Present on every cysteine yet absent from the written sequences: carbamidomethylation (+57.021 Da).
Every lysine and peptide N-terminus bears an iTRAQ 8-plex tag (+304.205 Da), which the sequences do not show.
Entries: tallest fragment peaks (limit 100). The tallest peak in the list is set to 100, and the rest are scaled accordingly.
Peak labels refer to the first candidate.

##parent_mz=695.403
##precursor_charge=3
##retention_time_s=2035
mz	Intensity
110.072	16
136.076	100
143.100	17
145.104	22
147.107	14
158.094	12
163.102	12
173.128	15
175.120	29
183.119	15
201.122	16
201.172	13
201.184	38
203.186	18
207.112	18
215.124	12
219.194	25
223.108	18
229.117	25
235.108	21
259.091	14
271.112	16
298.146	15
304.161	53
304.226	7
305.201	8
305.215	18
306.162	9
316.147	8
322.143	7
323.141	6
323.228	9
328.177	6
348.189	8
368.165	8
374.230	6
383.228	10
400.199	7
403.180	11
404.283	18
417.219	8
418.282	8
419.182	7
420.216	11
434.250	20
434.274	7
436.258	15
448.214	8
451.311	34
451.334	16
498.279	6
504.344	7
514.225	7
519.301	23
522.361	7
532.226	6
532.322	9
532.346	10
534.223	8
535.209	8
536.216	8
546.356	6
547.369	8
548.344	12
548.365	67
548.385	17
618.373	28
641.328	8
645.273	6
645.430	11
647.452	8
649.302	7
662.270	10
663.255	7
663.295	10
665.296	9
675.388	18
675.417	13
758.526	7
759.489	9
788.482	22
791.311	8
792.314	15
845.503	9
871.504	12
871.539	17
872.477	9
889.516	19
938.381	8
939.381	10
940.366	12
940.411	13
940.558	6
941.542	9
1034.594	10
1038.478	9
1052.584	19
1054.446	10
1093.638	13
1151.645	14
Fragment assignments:
| m/z | ion |
|---|---|
| 136.076 | imm(Y) |
| 548.365 | y2 |
| 451.311 | y1 |
| 618.373 | b3 |
| 519.301 | b2 |
| 788.482 | b5 |
| 889.516 | b6 |
| 1052.584 | b7 |
| 404.283 | b1 |
| 675.388 | b4 |
| 1151.645 | b8 |
| 871.504 | b6-H2O |
Leading candidate: VDVGLTYVQSAVPK (firm, 99%)
Modifications: only the fixed ones; Monoisotopic mass: 2083.2139 Da; Matched intensity: 26%; Bonds covered: 10 of 13; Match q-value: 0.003; Termini: one end was not made by the enzyme; Order taken from the database: Q9-V12

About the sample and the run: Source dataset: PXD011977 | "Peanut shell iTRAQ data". The sample material stems from Arachis hypogaea. Experimental condition: run type: fraction series; material: shell; extract: high-pH reversed-phase peptide fraction; itraq channels: mixed treatment conditions. Proteolysis was carried out with trypsin. Which instrument? TripleTOF 5600.